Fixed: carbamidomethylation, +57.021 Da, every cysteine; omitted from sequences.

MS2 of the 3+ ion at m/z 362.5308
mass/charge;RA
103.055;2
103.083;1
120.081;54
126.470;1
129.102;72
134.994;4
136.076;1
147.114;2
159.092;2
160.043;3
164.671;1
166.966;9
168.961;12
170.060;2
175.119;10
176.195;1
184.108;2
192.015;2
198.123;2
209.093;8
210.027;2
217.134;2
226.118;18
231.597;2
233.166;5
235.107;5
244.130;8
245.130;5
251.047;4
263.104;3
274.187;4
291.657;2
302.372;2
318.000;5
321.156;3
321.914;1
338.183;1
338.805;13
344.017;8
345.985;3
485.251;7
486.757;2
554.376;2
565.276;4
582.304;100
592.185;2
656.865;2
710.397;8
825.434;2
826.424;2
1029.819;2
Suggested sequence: LFDKPFYR (0.99)
Mods: none | Mass error: +0.0 ppm | Matched intensity: 53% | Bonds covered: 7 of 7
What each peak is:
| m/z | ion |
|---|---|
| 175.119 | y1 |
| 338.183 | y2 |
| 485.251 | y3 |
| 582.304 | y4 |
| 291.657 | y4^2+ |
| 710.397 | y5 |
| 825.434 | y6 |
| 486.757 | y7^2+ |
| 321.156 | y2-NH3 |
| 565.276 | y4-NH3 |
| 244.130 | b4-NH3^2+ |
| 233.166 | a2 |
| 217.134 | int PF-CO |
| 235.107 | int FD-CO |
| 245.130 | int PF |
| 263.104 | int FD |
| 120.081 | imm F |
| 136.076 | imm Y |

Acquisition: Digestion: trypsin. The mass spectrometer was Orbitrap Fusion. Fragments with a clear isotope pattern were recalculated as singly charged ions.